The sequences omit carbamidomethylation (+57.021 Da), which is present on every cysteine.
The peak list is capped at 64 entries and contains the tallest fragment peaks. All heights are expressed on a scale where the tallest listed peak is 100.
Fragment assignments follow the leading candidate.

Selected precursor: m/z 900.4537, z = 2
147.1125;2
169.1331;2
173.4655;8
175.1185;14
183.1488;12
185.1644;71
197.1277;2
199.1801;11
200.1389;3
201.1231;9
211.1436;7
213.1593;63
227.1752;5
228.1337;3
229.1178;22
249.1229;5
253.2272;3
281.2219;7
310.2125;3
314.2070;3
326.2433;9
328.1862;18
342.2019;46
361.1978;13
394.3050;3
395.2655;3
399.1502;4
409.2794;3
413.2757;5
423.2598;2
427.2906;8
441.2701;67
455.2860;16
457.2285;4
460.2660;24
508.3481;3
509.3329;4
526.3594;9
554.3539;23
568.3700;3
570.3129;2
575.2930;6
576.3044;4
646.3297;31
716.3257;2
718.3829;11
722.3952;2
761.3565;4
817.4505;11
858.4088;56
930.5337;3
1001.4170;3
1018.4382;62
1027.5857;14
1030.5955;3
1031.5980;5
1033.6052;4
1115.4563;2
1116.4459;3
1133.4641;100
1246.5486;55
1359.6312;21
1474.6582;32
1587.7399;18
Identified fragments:
y9 1133.4641
a2 185.1644
b4 441.2701
b2 213.1593
y8 1018.4382
y7 858.4088
y10 1246.5486
internal-IID 342.2019
y12 1474.6582
y5 646.3297
y3 460.2660
b5 554.3539
internal-ID 229.1178
y11 1359.6312
y13 1587.7399
internal-IIDL 455.2860
y1 175.1185
y2 361.1978
internal-II-CO 199.1801
b3 326.2433
internal-ID-CO 201.1231
a5 526.3594
y4 575.2930
internal-II 227.1752
a4 413.2757
internal-PDAD 399.1502
internal-DLID 457.2285
y6 761.3565
y8-NH3 1001.4170
y9-NH3 1116.4459
b4-H2O 423.2598
y9-H2O 1115.4563
Match: VIIDLIDCPDADVWR - very strong
Modified residues: only the fixed ones; Calculated monoisotopic mass: 1798.8924 Da; Bonds covered: 13 of 14; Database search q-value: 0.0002; Order not shown by the fragments: V1-I2

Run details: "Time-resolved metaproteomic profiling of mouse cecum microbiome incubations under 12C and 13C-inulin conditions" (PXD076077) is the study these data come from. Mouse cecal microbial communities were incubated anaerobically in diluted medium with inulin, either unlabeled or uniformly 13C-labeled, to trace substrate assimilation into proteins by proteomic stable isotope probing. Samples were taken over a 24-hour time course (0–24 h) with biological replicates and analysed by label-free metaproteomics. The proteins underwent trypsin digestion. Spectra were acquired by HCD fragmentation; the instrument was Orbitrap Fusion.